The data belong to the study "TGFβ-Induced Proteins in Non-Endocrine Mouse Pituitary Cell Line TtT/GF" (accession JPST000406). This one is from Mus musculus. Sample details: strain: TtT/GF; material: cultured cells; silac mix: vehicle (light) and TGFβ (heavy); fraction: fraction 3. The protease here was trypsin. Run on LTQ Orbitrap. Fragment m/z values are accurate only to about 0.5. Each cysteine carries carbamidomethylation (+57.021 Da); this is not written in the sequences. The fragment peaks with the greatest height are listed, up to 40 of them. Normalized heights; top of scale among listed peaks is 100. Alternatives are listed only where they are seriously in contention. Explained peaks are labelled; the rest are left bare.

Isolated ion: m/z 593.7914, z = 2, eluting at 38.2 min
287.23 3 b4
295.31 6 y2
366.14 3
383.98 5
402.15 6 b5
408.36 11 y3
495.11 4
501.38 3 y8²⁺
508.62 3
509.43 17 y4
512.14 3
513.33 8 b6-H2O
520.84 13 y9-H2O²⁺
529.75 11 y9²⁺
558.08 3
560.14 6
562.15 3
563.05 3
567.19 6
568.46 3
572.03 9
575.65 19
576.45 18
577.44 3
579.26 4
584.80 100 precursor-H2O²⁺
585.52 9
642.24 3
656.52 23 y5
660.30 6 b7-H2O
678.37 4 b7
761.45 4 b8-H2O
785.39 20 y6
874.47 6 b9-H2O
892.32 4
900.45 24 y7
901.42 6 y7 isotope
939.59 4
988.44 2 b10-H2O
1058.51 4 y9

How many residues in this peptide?
Peptide length = 11 residues.

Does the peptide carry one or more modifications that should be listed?
The answer is yes: a heavy SILAC label on R11.

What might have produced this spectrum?
GAGTDEFTLNR[+6.0201], 99%

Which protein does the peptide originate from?
Annexin A3 (Anxa3, O35639), residues 264 to 274.